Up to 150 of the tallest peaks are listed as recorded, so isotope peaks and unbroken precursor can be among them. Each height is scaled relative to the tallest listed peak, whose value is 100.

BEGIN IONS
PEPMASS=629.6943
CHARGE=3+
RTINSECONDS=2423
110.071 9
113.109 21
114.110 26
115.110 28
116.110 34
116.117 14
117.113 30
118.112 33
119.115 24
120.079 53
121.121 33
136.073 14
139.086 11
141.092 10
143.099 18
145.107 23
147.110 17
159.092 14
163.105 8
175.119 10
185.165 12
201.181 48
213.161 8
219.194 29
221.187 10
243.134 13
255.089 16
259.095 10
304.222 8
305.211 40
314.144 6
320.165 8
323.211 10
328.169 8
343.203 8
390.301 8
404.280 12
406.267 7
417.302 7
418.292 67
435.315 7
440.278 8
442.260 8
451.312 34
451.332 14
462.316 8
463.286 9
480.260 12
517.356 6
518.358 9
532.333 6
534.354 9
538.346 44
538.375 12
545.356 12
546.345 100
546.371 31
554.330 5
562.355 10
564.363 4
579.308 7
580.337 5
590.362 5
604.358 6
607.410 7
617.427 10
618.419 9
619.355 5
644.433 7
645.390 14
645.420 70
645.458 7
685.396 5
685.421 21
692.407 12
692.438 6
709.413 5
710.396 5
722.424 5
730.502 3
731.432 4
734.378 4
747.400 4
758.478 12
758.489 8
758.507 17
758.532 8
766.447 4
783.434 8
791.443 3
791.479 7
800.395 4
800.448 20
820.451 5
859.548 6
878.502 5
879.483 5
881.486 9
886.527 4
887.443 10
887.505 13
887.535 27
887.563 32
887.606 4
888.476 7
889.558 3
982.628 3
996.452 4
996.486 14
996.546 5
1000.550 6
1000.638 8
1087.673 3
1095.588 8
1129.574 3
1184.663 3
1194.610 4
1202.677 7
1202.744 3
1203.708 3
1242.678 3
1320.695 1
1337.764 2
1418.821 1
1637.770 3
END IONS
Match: [iTRAQ8plex]-IQVLELSDFSK[iTRAQ8plex] - 99%
Modified residues: an iTRAQ 8-plex tag on the N-terminus and an iTRAQ 8-plex tag on K11
Formula: C72[13C]14H143N19[15N]2O25
Monoisotopic mass: 1886.0974 Da
Precursor mass error: -19.3 ppm
Intensity explained: 46%
Cleavages seen: 10 of 10
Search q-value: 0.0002
Annotated peaks: 113.109 = tag reporter; 114.110 = tag reporter; 115.110 = tag reporter; 116.110 = tag reporter; 116.117 = tag reporter; 117.113 = tag reporter; 118.112 = tag reporter; 119.115 = tag reporter; 121.121 = tag reporter; 305.211 = whole tag; 390.301 = a1+; 418.292 = b1+; 451.312 = y1+; 518.358 = a2+; 538.346 = y2+; 546.345 = b2+; 617.427 = a3+; 645.420 = b3+; 685.421 = y3+; 758.507 = b4+; 783.434 = y4-NH3+; 800.448 = y4+; 859.548 = a5+; 887.563 = b5+; 982.628 = b6-H2O+; 1000.550 = y6+; 1000.638 = b6+; 1087.673 = b7+; 1184.663 = b8-H2O+; 1202.677 = b8+; 1242.678 = y8+

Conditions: organism=Arachis hypogaea. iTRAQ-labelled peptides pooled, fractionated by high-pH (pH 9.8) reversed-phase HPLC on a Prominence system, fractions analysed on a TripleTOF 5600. Recorded for this sample: run type: fraction series; material: shell; extract: high-pH reversed-phase peptide fraction; itraq channels: mixed treatment conditions. The protease used was trypsin. Acquisition was done on TripleTOF 5600.